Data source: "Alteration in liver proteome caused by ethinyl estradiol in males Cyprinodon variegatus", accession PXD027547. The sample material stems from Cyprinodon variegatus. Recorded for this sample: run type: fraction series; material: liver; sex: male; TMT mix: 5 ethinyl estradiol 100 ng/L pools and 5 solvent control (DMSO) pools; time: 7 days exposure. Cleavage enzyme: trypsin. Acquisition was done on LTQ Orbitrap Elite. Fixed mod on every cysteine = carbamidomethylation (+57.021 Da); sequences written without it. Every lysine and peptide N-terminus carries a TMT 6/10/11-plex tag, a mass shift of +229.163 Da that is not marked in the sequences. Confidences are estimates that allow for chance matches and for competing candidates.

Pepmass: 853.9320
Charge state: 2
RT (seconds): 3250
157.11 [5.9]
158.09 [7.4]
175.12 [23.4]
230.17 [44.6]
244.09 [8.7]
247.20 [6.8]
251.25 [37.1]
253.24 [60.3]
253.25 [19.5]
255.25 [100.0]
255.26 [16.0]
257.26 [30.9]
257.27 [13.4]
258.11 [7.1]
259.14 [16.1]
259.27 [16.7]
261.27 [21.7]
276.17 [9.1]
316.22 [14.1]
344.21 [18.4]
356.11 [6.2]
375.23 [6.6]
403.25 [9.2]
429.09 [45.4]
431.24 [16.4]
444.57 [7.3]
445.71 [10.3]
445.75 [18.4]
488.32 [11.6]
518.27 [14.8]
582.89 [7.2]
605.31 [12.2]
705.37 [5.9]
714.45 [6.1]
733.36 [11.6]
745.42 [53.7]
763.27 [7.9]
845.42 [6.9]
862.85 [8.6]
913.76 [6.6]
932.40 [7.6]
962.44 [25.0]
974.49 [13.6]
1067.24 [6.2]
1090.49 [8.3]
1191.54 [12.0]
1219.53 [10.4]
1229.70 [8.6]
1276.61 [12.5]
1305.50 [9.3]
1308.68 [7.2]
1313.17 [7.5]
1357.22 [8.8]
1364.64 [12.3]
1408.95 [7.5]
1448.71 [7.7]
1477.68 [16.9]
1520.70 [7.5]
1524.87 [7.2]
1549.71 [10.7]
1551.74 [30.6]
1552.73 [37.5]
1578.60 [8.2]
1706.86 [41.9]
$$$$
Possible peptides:
- NSSSQGGDQELVTR: 99%
Modifications: only the fixed ones
Error: +3.5 ppm
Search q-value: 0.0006
Taxon: Cyprinodon variegatus
Observed mass: 1705.849 Da
Order not shown by the fragments: G6-D8
Fragment assignments: 175.12 y1, 276.17 y2, 375.23 y3, 488.32 y4, 745.42 y6, 974.49 y9, 1276.61 y12, 344.21 b1, 431.24 b2, 518.27 b3, 605.31 b4, 733.36 b5, 962.44 b8, 1090.49 b9, 1219.53 b10, 157.11 y1-H2O, 158.09 y1-NH3, 259.14 y2-NH3, 316.22 a1, 403.25 a2, 705.37 a5, 1191.54 a10, 845.42 precursor-NH3 2+, 230.17 cleaved tag